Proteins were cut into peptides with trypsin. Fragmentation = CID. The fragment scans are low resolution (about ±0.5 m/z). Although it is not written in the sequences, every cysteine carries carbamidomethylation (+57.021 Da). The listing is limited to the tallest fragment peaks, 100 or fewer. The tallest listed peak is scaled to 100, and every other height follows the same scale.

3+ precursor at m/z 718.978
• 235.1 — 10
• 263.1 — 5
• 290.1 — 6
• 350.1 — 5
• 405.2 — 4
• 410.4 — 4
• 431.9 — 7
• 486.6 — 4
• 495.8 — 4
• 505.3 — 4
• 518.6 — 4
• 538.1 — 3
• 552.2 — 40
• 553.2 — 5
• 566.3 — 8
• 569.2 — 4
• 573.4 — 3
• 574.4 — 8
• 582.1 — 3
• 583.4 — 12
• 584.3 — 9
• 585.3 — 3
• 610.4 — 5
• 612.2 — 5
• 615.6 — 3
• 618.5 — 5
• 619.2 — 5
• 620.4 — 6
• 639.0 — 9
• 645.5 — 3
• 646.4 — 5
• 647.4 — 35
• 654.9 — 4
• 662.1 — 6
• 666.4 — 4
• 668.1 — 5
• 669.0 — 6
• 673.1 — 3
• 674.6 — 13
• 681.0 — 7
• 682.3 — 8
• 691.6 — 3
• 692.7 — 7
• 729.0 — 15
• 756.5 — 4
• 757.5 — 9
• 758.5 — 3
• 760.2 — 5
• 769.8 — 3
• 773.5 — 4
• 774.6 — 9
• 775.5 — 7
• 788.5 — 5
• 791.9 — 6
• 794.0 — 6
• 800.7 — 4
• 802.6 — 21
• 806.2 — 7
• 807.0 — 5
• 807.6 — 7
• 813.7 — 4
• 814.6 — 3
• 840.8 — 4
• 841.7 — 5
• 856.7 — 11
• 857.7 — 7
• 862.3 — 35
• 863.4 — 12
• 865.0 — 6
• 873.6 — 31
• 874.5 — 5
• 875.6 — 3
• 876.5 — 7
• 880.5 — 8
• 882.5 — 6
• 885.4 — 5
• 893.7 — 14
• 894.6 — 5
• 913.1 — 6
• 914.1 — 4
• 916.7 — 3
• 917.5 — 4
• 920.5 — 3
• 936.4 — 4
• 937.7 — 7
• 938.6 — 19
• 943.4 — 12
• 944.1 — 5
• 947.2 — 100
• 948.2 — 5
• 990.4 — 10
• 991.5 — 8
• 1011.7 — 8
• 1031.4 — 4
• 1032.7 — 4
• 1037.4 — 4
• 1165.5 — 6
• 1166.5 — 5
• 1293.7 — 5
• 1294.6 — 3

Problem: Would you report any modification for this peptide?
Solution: No, there is none to report.

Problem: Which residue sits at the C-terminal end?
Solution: D, aspartate.

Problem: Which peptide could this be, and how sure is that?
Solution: {"DFFYHPETQQYFFDRD": "almost certain"}

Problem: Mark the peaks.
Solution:
235.1  a2
263.1  b2
290.1  y2
405.2  y3
552.2  y4
553.2  y4 iso1
583.4  b9²⁺
647.4  b10²⁺
682.3  y5-NH3 or a5
729.0  b11²⁺
802.6  b12²⁺
862.3  y6
863.4  y6 iso1
873.6  y13²⁺
936.4  b7
947.2  y14²⁺
990.4  y7
991.5  y7 iso1
1037.4  b8
1165.5  b9
1166.5  b9 iso1

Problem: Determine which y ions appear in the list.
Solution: y2, y3, y4, y6, y7, y13 and y14.

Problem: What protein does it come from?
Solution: A-type voltage-gated potassium channel KCND2 (Kcnd2, Q9Z0V2, Mus musculus), residues 73 to 88 (not unique: other genes encoding it, 1).